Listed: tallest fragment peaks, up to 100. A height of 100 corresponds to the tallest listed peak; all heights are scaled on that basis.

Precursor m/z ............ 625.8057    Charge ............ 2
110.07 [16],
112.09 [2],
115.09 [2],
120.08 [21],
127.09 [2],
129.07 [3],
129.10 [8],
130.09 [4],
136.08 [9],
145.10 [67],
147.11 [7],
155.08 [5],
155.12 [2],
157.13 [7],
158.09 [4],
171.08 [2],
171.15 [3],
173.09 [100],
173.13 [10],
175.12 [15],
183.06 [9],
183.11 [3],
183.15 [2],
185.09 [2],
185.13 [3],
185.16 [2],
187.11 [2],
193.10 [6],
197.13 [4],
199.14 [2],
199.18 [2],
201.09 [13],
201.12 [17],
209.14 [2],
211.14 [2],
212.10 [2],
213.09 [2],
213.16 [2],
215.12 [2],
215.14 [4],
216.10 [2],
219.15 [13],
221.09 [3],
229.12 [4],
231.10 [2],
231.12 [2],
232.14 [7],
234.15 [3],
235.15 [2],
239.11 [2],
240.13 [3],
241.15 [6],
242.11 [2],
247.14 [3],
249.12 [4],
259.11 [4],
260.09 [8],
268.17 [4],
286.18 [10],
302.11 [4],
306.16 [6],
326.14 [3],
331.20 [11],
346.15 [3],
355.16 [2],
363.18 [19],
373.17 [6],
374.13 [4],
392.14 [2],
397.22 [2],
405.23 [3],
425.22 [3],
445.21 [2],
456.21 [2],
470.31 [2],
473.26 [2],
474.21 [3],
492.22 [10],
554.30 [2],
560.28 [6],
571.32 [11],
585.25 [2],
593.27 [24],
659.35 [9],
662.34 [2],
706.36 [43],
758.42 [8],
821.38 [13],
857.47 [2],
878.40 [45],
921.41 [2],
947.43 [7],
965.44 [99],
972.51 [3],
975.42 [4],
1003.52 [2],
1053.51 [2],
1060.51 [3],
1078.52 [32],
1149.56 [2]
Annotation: 175.12 y(1) | 232.14 y(2) | 363.18 y(3) | 492.22 y(4) | 593.27 y(5) | 706.36 y(6) | 821.38 y(7) | 878.40 y(8) | 965.44 y(9) | 1078.52 y(10) | 1149.56 y(11) | 173.09 b(2) | 286.18 b(3) | 158.09 y(1)-NH3 | 215.12 y(2)-NH3 | 346.15 y(3)-NH3 | 947.43 y(9)-H2O | 1060.51 y(10)-H2O | 155.08 b(2)-H2O | 268.17 b(3)-H2O | 145.10 a(2) | 157.13 int(AL-CO) | 173.13 int(LS-CO) | 183.11 int(LS-H2O) | 185.13 int(AL) | 197.13 int(LT-H2O) | 201.12 int(LS) | 213.09 int(TE-H2O) | 215.14 int(LT) | 229.12 int(DL) | 231.10 int(TE) | 260.09 int(SGD) | 373.17 int(LSGD) | 112.09 R-NH3 immonium
Suggested sequence: TALSGDLTEMGR
Chance of being right: 99%
Modified residues: none; Formula: C50H87N15O20S; Matched intensity: 68%; Measured neutral mass: 1249.597 Da; Order not shown by the fragments: none

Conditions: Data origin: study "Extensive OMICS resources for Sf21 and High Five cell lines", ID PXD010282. The study covers Spodoptera frugiperda and Trichoplusia ni. The sample: strain: Sf21; material: cells; extract: tryptic peptides, high pH reversed-phase prefractionated; method: MaxQuant Andromeda peak list, HCD FTMS. The protease used was trypsin. Processing: isotope clusters collapsed and converted to charge 1; other peaks left as measured.